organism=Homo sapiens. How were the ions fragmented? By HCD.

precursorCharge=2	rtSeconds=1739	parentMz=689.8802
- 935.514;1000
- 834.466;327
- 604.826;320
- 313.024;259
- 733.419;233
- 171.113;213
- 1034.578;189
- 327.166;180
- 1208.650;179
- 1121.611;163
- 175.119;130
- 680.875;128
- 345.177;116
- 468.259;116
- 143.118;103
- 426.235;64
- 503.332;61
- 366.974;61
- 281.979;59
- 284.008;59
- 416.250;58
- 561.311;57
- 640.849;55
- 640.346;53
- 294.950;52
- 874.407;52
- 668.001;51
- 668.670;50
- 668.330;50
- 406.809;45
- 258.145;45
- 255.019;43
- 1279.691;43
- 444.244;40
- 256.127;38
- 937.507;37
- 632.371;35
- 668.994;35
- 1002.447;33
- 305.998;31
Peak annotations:
y8	935.514
y7	834.466
y11(2+)	604.826
y6	733.419
b2	171.113
y9	1034.578
b4-H2O	327.166
y11	1208.650
y10	1121.611
y1	175.119
p-H2O(2+)	680.875
b4	345.177
y8(2+)	468.259
a2	143.118
b5-H2O	426.235
y4	503.332
a5	416.250
y10(2+)	561.311
y12(2+) M+1	640.849
y12(2+)	640.346
b3	258.145
y12	1279.691
b5	444.244
y5	632.371
Call: VASSVTTTESIKR, almost certain
PTMs: none
Chemical formula: C57H103N17O22
Error: -0.4 ppm
From protein: Protein ENTREP3 (ENTREP3, P81408)
Residues: 54-66